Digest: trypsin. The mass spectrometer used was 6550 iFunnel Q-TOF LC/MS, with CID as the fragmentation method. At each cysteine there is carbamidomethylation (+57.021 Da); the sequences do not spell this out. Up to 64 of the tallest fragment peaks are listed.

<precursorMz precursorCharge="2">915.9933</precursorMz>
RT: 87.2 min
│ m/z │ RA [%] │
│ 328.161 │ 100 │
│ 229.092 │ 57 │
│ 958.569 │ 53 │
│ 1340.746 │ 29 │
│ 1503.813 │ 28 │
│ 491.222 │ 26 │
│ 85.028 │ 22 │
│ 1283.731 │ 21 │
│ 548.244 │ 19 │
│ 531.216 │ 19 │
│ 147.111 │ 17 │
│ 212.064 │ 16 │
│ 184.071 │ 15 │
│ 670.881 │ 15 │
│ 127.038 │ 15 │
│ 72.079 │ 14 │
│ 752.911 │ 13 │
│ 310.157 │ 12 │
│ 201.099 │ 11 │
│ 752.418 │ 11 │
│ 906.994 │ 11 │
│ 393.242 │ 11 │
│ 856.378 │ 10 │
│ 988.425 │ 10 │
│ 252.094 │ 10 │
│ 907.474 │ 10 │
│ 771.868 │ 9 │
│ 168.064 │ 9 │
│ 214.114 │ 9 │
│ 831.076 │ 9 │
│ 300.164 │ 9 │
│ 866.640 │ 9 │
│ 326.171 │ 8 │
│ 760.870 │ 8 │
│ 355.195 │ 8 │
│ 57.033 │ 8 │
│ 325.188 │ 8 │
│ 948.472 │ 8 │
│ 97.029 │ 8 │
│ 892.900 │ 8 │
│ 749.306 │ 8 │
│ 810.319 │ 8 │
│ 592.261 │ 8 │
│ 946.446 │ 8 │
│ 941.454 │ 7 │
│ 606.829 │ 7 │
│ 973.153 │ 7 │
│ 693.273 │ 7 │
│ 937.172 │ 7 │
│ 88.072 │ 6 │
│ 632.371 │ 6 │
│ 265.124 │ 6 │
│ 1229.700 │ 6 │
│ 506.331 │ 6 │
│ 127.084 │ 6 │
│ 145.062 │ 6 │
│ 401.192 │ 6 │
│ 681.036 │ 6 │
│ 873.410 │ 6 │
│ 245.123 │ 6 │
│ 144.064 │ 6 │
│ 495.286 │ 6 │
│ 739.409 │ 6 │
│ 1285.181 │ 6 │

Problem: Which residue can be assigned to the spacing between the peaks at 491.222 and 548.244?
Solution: gap=57.022; residue=glycine (G); residue mass=57.021

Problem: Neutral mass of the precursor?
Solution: Applying (m/z − 1.00728) × 2 yields 1829.972 Da.

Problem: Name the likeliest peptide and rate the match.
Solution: NNVYGPDIPNLQLFVK [firm, 99%]

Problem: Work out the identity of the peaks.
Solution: {"y1": 147.111, "y4": 506.331, "y8": 958.569, "y11": 1283.731, "y12": 1340.746, "y12^2": 670.881, "y13": 1503.813, "y13^2": 752.418, "b2": 229.092, "b3": 328.161, "b4": 491.222, "b5": 548.244, "b8": 873.410, "b2-NH3": 212.064, "b5-NH3": 531.216, "b8-NH3": 856.378, "a2": 201.099, "a3": 300.164, "p-NH3^2": 907.474, "int(IPN)": 325.188, "int(PDI)": 326.171, "immonium V": 72.079}